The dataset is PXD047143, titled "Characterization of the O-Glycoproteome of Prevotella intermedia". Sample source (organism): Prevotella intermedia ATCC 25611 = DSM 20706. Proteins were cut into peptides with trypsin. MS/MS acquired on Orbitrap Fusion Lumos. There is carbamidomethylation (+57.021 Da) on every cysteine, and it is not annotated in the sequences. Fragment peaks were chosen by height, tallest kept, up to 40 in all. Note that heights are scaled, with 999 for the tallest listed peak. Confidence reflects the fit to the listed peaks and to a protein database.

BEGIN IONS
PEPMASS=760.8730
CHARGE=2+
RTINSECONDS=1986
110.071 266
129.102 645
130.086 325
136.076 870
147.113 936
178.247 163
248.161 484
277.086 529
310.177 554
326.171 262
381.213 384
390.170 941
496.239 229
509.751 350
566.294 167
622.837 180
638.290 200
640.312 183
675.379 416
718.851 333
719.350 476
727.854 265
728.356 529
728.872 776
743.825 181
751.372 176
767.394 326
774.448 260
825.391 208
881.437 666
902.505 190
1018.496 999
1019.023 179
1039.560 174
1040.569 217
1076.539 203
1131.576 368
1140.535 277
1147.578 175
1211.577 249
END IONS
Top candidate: M[Oxidation]ELLHNASIDAYK - 0.99
Modified residues: oxidation on M1
Precursor error: -1.7 ppm
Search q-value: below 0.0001
Neutral mass: 1519.731 Da
Interpreted peaks: y1 at 147.113; y2 at 310.177; y3 at 381.213; y4 at 496.239; y7 at 767.394; y8 at 881.437; y9 at 1018.496; y9++ at 509.751; y10 at 1131.576; y10++ at 566.294; y11++ at 622.837; b2 at 277.086; b3 at 390.170; b5 at 640.312; b7 at 825.391; b10 at 1140.535; b11 at 1211.577; y1-H2O at 129.102; y1-NH3 at 130.086; b3-CH4SO at 326.171; b10-CH4SO at 1076.539; b11-CH4SO at 1147.578; p-CH4SO++ at 728.872; immonium H at 110.071; immonium Y at 136.076